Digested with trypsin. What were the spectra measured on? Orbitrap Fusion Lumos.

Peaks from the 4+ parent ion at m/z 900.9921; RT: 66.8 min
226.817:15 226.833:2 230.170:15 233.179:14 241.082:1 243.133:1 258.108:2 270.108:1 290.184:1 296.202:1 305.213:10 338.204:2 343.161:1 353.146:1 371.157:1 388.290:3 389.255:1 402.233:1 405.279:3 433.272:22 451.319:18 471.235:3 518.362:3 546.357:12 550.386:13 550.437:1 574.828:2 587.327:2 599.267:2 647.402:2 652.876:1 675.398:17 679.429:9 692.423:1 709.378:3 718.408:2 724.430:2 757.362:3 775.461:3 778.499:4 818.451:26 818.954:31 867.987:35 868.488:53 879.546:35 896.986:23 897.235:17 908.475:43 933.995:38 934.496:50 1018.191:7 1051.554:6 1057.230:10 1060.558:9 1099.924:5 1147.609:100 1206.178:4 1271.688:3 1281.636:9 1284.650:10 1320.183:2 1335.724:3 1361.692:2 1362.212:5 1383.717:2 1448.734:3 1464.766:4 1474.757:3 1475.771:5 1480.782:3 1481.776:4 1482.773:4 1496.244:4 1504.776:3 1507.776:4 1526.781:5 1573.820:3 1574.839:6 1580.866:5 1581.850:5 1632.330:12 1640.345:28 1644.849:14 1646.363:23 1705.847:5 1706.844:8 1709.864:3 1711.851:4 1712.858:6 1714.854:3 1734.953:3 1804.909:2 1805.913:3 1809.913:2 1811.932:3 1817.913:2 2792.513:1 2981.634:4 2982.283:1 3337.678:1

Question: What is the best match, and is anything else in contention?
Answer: (tmtpro)-QLEQEQMK(tmtpro)QDVPSFRPGDTVEVK(tmtpro) - firm, 99%

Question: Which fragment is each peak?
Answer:
- internal PGD, 270.108
- cleaved tag, 305.213
- internal QDV, 343.161
- internal PGDT, 371.157
- a1, 405.279
- b1, 433.272
- y1, 451.319
- a2, 518.362
- b2, 546.357
- y2, 550.386
- y8^2+, 574.828
- internal PGDTVE, 599.267
- a3, 647.402
- y9^2+, 652.876
- b3, 675.398
- y3, 679.429
- internal K(tmtpro)QDV, 775.461
- y4, 778.499
- y12^2+, 818.451
- y12^2+ 13C, 818.954
- y13^2+, 867.987
- y13^2+ 13C, 868.488
- y5, 879.546
- b10^2+, 933.995
- b10^2+ 13C, 934.496
- b6, 1060.558
- y13, 1734.953

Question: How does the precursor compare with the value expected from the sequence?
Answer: The calculated m/z is 900.9933, so the error is -1.3 ppm.

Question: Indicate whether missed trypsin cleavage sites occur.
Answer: 1 (after K8).